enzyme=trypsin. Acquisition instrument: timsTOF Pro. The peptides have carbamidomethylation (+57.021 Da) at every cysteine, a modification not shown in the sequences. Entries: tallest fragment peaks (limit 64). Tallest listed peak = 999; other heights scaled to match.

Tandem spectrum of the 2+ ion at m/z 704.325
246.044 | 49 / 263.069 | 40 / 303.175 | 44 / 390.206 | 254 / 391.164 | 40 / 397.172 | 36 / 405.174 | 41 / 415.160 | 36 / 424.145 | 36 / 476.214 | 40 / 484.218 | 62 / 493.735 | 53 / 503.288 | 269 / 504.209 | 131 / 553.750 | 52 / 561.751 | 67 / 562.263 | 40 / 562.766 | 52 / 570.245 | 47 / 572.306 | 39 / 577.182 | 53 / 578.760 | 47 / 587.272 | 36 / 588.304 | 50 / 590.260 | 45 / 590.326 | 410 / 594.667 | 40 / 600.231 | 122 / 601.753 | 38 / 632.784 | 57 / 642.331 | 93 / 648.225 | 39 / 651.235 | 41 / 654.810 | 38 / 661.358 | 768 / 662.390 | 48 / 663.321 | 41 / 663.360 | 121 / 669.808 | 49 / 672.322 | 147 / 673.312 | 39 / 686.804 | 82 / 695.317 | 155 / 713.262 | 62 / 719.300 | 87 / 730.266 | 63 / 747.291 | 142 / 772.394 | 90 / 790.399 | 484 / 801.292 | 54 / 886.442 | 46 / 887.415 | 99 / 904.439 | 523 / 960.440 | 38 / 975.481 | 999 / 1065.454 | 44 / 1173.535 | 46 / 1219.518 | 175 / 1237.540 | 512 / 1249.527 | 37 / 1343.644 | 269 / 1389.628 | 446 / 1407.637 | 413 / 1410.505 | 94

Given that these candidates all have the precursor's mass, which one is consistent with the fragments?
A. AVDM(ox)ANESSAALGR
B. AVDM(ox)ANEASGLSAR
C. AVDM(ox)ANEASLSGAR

AVDM(ox)ANEASLSGAR, candidate C. b and y ions matched: 7 for A, 9 for B and 11 for C.

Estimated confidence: near certain, 99%
What each peak is: 263.069 (int DM(ox)), 303.175 (y3), 390.206 (y4), 415.160 (b4-H2O), 476.214 (a5), 503.288 (y5), 504.209 (b5), 572.306 (y6-H2O), 590.326 (y6), 661.358 (y7), 672.322 (precursor-CH4SO++), 695.317 (precursor-H2O++), 719.300 (a7), 730.266 (b7-NH3), 747.291 (b7), 772.394 (y8-H2O), 790.399 (y8), 887.415 (y9-NH3), 904.439 (y9), 975.481 (y10), 1173.535 (y12-CH4SO), 1219.518 (y12-H2O), 1237.540 (y12), 1407.637 (precursor)